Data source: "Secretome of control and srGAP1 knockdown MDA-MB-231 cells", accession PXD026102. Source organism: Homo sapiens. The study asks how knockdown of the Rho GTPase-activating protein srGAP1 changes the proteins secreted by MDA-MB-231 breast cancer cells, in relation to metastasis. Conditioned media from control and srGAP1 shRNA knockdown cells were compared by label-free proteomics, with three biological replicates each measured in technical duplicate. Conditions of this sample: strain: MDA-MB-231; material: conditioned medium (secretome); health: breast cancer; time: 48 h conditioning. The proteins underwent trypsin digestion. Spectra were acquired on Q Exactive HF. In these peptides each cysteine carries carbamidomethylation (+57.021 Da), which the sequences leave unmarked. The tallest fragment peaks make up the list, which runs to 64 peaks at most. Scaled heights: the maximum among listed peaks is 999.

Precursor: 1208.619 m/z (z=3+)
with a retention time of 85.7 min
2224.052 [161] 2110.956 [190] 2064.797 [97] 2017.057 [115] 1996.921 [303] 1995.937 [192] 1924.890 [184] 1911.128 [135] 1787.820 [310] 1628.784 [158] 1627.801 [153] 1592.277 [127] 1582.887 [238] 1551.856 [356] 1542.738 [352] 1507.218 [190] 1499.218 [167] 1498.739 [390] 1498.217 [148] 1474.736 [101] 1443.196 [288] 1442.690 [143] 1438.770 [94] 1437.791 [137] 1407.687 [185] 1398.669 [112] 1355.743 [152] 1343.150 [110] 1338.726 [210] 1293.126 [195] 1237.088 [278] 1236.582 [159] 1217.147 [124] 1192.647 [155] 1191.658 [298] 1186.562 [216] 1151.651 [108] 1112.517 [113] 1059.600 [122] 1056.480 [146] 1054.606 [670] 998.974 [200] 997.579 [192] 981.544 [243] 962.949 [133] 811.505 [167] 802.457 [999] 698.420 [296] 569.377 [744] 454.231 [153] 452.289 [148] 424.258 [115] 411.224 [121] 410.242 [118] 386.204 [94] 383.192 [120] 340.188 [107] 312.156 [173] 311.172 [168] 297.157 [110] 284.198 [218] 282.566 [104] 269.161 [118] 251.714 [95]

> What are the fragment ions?
569.377 is y5; 698.420 is y6; 811.505 is y7; 997.579 is y8; 1054.606 is y9; 1191.658 is y10; 1338.726 is y11; 1498.739 is y12; 1627.801 is y13; 1787.820 is y14; 1924.890 is y15; 962.949 is y15++; 1995.937 is y16; 2110.956 is y17; 2224.052 is y18; 1112.517 is y18++; 1236.582 is y20++; 1293.126 is y21++; 1442.690 is y24++; 284.198 is b3; 1498.217 is y25-NH3++; 424.258 is b5-H2O; 1398.669 is b25-NH3++; 340.188 is LEP internal; 386.204 is SVAQ internal; 1237.088 is y20++ isotope; 1443.196 is y24++ isotope

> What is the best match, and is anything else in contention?
- LLGASVAQAEVLTFLDAHCECFHGWLEPLLAR, 99%

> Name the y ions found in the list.
y5, y6, y7, y8, y9, y10, y11, y12, y13, y14, y15, y16, y17, y18, y20, y21 and y24.

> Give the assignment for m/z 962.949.
The ion observed at m/z 962.949 is y15++. It represents the last 15 residues (HCECFHGWLEPLLAR), charge 2+.

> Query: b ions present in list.
b3.

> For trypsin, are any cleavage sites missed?
None were missed.